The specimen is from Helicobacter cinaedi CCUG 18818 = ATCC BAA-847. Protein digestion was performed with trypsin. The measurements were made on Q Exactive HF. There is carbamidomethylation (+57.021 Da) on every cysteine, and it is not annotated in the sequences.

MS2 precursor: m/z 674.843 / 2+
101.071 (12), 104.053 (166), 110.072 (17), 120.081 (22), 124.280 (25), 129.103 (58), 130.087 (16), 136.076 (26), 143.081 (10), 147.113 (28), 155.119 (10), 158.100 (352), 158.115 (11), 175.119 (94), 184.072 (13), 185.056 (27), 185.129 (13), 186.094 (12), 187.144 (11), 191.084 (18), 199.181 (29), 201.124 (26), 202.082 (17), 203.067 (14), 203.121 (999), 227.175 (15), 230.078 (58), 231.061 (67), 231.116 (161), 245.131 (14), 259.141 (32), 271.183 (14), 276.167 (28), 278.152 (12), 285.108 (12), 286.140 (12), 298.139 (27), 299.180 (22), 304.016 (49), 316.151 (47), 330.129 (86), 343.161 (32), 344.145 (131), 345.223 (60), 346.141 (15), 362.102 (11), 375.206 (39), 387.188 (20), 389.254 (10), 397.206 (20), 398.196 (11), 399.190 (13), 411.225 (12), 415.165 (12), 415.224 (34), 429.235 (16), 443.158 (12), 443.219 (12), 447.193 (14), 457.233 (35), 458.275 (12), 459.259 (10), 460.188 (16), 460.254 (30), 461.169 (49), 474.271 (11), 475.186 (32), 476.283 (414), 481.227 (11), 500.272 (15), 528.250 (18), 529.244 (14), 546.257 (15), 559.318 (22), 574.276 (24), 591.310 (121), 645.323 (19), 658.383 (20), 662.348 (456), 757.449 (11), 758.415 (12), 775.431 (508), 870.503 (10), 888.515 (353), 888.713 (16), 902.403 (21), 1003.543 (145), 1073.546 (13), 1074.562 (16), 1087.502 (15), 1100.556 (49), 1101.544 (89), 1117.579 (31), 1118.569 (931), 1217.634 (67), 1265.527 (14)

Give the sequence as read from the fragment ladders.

A neutral mass of 1347.671 Da follows from the precursor at m/z 674.843 with charge 2+.

y ions: C-terminus first, starting mass water plus a proton (19.018):
y1 175.119: +156.101 = R
y2 276.167: +101.048 = T
y3 389.254: +113.087 = L/I
y4 476.283: +87.029 = S
y5 591.310: +115.027 = D
y6 662.348: +71.038 = A
y7 775.431: +113.083 = L/I
y8 888.515: +113.084 = L/I
y9 1003.543: +115.028 = D
y10 1118.569: +115.026 = possibly D
y11 1217.634: +99.065 = V
Remaining mass between the last y ion and MH+: 131.04 = M

The b ladder begins at 1.007 (a proton) and is read from the N-terminus:
b2 231.116: +230.109 = a gap that may be E + T, or M + V (this step gives no order)
b3 346.141: +115.025 = possibly D
b4 461.169: +115.028 = D

Together the steps give MV[115.025]DLLADSLTR, with each open stretch written as its mass. Each L may be isoleucine.

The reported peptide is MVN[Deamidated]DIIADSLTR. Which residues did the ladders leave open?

The gap of 115.025 is N[Deamidated], calculated 115.027.
The peptide's calculated mass is 1347.670 Da.

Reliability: 99%
Peaks accounted for: 104.053 [M immonium] | 175.119 [y1] | 185.056 [DS-H2O internal] | 185.129 [IA internal] | 199.181 [II-CO internal] | 201.124 [SL internal] | 203.067 [DS internal] | 203.121 [a2] | 227.175 [II internal] | 231.061 [N[Deamidated]D internal] | 231.116 [b2] | 259.141 [y2-NH3] | 276.167 [y2] | 298.139 [DSL-H2O internal] | 316.151 [DSL internal] | 330.129 [VN[Deamidated]D internal] | 344.145 [N[Deamidated]DI internal] | 346.141 [b3] | 387.188 [IADS internal] | 389.254 [y3] | 443.158 [b4-H2O] | 458.275 [y4-H2O] | 459.259 [y4-NH3] | 461.169 [b4] | 476.283 [y4] | 591.310 [y5] | 645.323 [y6-NH3] | 662.348 [y6] | 775.431 [y7] | 870.503 [y8-H2O] | 888.515 [y8] | 1003.543 [y9] | 1100.556 [y10-H2O] | 1101.544 [y10-NH3] | 1118.569 [y10] | 1217.634 [y11]